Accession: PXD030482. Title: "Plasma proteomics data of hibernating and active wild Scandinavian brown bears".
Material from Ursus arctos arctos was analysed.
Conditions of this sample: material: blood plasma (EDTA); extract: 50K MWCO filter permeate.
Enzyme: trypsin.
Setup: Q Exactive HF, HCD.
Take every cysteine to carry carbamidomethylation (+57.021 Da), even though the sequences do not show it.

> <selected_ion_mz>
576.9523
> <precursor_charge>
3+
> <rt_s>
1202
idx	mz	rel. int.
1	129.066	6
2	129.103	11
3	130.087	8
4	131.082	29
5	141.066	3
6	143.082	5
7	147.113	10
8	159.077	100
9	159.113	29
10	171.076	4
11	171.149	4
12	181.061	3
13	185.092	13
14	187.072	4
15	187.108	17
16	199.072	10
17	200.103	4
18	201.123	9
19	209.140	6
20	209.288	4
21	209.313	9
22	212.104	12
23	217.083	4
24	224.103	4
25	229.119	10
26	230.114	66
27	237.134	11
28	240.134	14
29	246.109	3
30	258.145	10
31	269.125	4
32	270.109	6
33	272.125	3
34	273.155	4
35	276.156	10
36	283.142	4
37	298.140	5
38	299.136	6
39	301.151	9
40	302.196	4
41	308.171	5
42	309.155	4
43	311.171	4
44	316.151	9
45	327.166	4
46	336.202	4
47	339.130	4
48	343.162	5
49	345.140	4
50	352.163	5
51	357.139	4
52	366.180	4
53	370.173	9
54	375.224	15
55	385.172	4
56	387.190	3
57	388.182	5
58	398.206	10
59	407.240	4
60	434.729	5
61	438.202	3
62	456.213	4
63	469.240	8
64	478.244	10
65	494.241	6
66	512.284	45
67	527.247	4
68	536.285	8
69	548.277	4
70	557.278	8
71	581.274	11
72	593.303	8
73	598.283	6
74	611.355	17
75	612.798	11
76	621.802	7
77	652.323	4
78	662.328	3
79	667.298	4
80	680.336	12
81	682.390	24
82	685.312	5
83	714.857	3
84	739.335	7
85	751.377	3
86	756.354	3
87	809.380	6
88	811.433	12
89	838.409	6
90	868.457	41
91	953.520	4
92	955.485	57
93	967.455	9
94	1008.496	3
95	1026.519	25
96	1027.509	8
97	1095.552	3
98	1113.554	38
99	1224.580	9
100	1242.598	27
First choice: TGAASVESASGEAVHVEK, 99%
PTMs: none
Molecular formula: C71H117N21O29
Precursor mass error: +1.4 ppm
Cleavages seen: 16 of 17
Observed mass: 1727.835 Da
Assigned peaks: y1+ = 147.113, y2+ = 276.156, y3+ = 375.224, y4+ = 512.284, y5+ = 611.355, y6+ = 682.390, y7+ = 811.433, y8+ = 868.457, y8++ = 434.729, y9+ = 955.485, y9++ = 478.244, y10+ = 1026.519, y11+ = 1113.554, y11++ = 557.278, y12+ = 1242.598, y12++ = 621.802, y14++ = 714.857, b2+ = 159.077, b3+ = 230.114, b4+ = 301.151, b5+ = 388.182, y1-H2O+ = 129.103, y1-NH3+ = 130.087, y2-H2O+ = 258.145, y11-H2O+ = 1095.552, y11-H2O++ = 548.277, y12-H2O+ = 1224.580, y12-H2O++ = 612.798, y13-H2O++ = 662.328, b2-H2O+ = 141.066, b3-H2O+ = 212.104, b4-H2O+ = 283.142, b5-H2O+ = 370.173, b6-H2O+ = 469.240, b7-H2O+ = 598.283, b8-H2O+ = 685.312, b9-H2O+ = 756.354, a2+ = 131.082, a4+ = 273.155, int(GA) = 129.066, int(AA) = 143.082, int(SV-CO) = 159.113, int(GE) = 187.072, int(SV) = 187.108, int(ES-H2O) = 199.072, int(GAA) = 200.103, int(VE-CO) = 201.123, int(VH-CO) = 209.140, int(ES) = 217.083, int(VE) = 229.119, int(VH) = 237.134, int(SAS) = 246.109, int(SVE-H2O) = 298.140, int(AVH) = 308.171, int(SVE) = 316.151, int(VHV) = 336.202, int(ASGE) = 345.140, int(HVE) = 366.180, int(ASVE) = 387.190, int(AVHV) = 407.240